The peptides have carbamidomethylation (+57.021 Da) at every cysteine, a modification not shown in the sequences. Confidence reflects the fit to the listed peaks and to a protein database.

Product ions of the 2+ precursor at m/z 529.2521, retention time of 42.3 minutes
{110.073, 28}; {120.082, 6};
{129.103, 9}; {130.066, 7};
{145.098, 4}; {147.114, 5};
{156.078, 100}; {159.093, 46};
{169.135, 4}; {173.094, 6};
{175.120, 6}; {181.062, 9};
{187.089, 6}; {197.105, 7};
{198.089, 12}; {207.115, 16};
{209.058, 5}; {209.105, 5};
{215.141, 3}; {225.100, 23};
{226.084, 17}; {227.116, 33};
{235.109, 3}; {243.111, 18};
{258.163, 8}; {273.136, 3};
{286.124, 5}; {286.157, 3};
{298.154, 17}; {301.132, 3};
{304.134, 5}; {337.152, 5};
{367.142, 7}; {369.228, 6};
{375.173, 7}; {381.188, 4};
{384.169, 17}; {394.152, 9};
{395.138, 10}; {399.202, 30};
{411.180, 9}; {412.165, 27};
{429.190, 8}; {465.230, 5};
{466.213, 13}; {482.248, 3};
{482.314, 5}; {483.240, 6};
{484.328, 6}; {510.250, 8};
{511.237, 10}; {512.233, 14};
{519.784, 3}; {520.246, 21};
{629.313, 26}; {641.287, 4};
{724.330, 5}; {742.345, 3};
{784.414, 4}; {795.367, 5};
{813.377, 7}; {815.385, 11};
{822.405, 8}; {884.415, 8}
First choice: QNWVMTAAH
Certainty: almost certain
Competing matches: nothing close
Modified residues: none; Formula: C46H68N14O13S; Theoretical neutral mass: 1056.4811 Da; Error: +8.1 ppm; Cleavages seen: 6 of 8; Source protein: Chymotrypsin-like elastase family member 1 (CELA1, Q9UNI1); Location: 55-63
Annotated peaks: imm H 110.073; internal TA-CO 145.098; y1 156.078; imm W 159.093; internal TA 173.094; y2-H2O 209.105; b2-H2O 225.100; b2-NH3 226.084; y2 227.116; b2 243.111; internal WV-CO 258.163; internal NW-CO 273.136; internal MTA-H2O 286.124; internal WV 286.157; y3 298.154; internal NW 301.132; internal MTA 304.134; internal MTAA 375.173; y4-H2O 381.188; y4 399.202; b3-H2O 411.180; b3-NH3 412.165; b3 429.190; b4-H2O 510.250; b4-NH3 511.237; y5-H2O 512.233; parent-H2O++ 520.246; y6 629.313; b5-H2O 641.287; b6-H2O 742.345; b7-H2O 813.377; b8-H2O 884.415

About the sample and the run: The material is from Homo sapiens. The fragmentation method was HCD.